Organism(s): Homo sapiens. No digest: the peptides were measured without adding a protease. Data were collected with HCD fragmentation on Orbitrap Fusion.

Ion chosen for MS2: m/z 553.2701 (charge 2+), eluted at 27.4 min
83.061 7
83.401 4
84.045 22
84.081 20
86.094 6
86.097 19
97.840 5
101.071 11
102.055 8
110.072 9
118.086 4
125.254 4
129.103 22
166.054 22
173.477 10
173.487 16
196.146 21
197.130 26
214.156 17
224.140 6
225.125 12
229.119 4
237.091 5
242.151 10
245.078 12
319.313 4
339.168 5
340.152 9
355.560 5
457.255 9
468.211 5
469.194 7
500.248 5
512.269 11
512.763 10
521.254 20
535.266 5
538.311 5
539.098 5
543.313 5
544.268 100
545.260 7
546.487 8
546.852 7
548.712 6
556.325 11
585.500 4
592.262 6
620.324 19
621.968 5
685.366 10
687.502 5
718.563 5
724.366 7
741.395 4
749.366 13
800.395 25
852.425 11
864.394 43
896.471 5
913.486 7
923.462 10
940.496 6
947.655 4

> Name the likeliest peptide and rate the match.
QLDEVRQAM[+15.9949] (prob. 0.99)

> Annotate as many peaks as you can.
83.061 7 n/a
83.401 4 n/a
84.045 22 immonium E-18
84.081 20 n/a
86.094 6 n/a
86.097 19 immonium L/I
97.840 5 n/a
101.071 11 a1
102.055 8 immonium E
110.072 9 n/a
118.086 4 n/a
125.254 4 n/a
129.103 22 n/a
166.054 22 y1
173.477 10 n/a
173.487 16 n/a
196.146 21 n/a
197.130 26 n/a
214.156 17 a2
224.140 6 b2-18
225.125 12 b2-17
229.119 4 int. LD
237.091 5 y2
242.151 10 b2
245.078 12 int. DE
319.313 4 n/a
339.168 5 b3-18
340.152 9 b3-17
355.560 5 n/a
457.255 9 y4-64
468.211 5 b4-18
469.194 7 b4-17
500.248 5 int. DEVR
512.269 11 n/a
512.763 10 n/a
521.254 20 y4
535.266 5 n/a
538.311 5 n/a
539.098 5 n/a
543.313 5 n/a
544.268 100 p-18^2
545.260 7 n/a
546.487 8 n/a
546.852 7 n/a
548.712 6 n/a
556.325 11 y5-64
585.500 4 n/a
592.262 6 n/a
620.324 19 y5
621.968 5 n/a
685.366 10 y6-64
687.502 5 n/a
718.563 5 n/a
724.366 7 b6-17
741.395 4 b6
749.366 13 y6
800.395 25 y7-64
852.425 11 b7-17
864.394 43 y7
896.471 5 n/a
913.486 7 y8-64
923.462 10 b8-17
940.496 6 b8
947.655 4 n/a

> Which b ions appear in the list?
b2, b6 and b8.

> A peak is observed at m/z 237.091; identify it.
The ion y2 accounts for m/z 237.091: the last 2 residues (AM), charge 1+.

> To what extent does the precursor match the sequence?
The error is +2.1 ppm, given a calculated m/z of 553.2690.

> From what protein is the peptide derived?
E3 ubiquitin-protein transferase MAEA (MAEA, Q7L5Y9), residues 232 to 240.